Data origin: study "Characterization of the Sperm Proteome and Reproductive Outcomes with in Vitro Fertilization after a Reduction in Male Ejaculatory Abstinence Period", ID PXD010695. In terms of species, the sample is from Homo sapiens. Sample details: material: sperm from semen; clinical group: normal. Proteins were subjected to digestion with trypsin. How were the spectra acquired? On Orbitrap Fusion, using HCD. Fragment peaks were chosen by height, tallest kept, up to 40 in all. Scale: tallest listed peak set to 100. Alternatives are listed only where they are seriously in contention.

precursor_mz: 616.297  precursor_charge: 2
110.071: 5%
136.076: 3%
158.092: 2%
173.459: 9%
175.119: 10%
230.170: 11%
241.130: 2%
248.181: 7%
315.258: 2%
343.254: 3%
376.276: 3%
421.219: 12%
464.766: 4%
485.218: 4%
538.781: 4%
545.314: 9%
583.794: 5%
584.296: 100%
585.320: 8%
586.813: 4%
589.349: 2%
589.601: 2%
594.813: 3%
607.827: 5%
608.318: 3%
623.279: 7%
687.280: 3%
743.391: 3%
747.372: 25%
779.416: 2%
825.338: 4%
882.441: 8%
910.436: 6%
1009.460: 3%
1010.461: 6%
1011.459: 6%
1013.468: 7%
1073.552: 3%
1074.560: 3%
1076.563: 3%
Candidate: [+229.1629]-LSDSDYM[+15.9949]R
Confidence: almost certain, 99%
Elemental formula: C48[13C]4H83N12[15N]O19S
Calculated mass: 1230.5753 Da
From protein: Isoform 3 of Dynein axonemal heavy chain 12 (DNAH12, Q6ZR08-3)
Protein's organism: Homo sapiens
Peak assignments:
110.071: 5% (n/a)
136.076: 3% (immonium Y)
158.092: 2% (y(1)-NH3)
173.459: 9% (n/a)
175.119: 10% (y(1))
230.170: 11% (whole tag)
241.130: 2% (n/a)
248.181: 7% (n/a)
315.258: 2% (a(1))
343.254: 3% (b(1))
376.276: 3% (n/a)
421.219: 12% (y(3)-CH4SO)
464.766: 4% (n/a)
485.218: 4% (y(3))
538.781: 4% (n/a)
545.314: 9% (b(3))
583.794: 5% (n/a)
584.296: 100% (parent-CH4SO(2+))
585.320: 8% (n/a)
586.813: 4% (n/a)
589.349: 2% (n/a)
589.601: 2% (n/a)
594.813: 3% (n/a)
607.827: 5% (n/a)
608.318: 3% (n/a)
623.279: 7% (y(5)-CH4SO)
687.280: 3% (y(5))
743.391: 3% (n/a)
747.372: 25% (b(5))
779.416: 2% (n/a)
825.338: 4% (y(7)-CH4SO)
882.441: 8% (a(6))
910.436: 6% (b(6))
1009.460: 3% (n/a)
1010.461: 6% (n/a)
1011.459: 6% (n/a)
1013.468: 7% (n/a)
1073.552: 3% (n/a)
1074.560: 3% (n/a)
1076.563: 3% (n/a)